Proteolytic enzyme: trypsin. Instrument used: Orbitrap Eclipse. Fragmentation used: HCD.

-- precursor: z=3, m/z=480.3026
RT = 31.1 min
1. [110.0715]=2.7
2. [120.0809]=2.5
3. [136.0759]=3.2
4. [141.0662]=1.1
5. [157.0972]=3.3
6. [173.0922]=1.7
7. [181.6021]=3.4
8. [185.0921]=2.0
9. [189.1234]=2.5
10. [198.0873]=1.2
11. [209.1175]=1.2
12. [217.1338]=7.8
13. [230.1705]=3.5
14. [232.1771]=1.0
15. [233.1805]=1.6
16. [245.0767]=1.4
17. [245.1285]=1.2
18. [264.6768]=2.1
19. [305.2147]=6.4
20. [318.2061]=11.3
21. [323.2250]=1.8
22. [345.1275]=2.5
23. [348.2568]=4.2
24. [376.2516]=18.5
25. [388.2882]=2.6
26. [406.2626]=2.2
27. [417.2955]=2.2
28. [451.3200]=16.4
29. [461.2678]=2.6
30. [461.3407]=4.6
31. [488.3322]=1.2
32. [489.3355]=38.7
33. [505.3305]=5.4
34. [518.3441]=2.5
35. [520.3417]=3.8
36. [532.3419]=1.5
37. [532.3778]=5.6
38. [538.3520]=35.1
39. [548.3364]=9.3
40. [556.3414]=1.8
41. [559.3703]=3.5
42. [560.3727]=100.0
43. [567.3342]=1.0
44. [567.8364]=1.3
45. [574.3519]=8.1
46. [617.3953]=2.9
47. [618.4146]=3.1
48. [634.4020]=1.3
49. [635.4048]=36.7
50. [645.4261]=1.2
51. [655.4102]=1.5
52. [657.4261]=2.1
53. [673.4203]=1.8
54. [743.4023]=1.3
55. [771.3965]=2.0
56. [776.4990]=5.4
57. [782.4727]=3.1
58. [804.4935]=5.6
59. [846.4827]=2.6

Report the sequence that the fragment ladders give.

Precursor neutral mass is 1437.886 Da (m/z 480.3026, charge state 3+).

From a start of water plus a proton (19.018), the y ions read from the C-terminal end:
y1 451.3200: +432.3022 = K(+304.21)
y2 538.3520: +87.0320 = S
y3 635.4048: +97.0528 = P
y4 782.4727: +147.0679 = F
What is left from the last y ion to MH+: 656.42 = a stretch of undetermined residues

b ladder from the N-terminus, baseline proton = 1.007:
b1 376.2516: +375.2443 = A with the terminal +304.21
b2 489.3355: +113.0839 = L/I
b3 560.3727: +71.0372 = A
b4 657.4261: +97.0534 = P
b5 804.4935: +147.0674 = F
Spacing between the final b ion and MH+ minus water: 616.39 = a stretch of undetermined residues

Assigned peptide (tmtpro)-ALAPFPSK(tmtpro), theoretical mass 1437.884 Da. These steps cannot tell L from I.

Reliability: confident
Annotated peaks: 120.08 (Imm-F), 157.10 (internal PS-CO), 185.09 (internal PS), 217.13 (internal PF-CO), 245.13 (internal PF), 305.21 (whole tag), 318.21 (y3++), 348.26 (a1), 376.25 (b1), 451.32 (y1), 461.34 (a2), 489.34 (b2), 520.34 (y2-H2O), 532.38 (a3), 538.35 (y2), 560.37 (b3), 617.40 (y3-H2O), 635.40 (y3), 657.43 (b4), 776.50 (a5), 782.47 (y4), 804.49 (b5)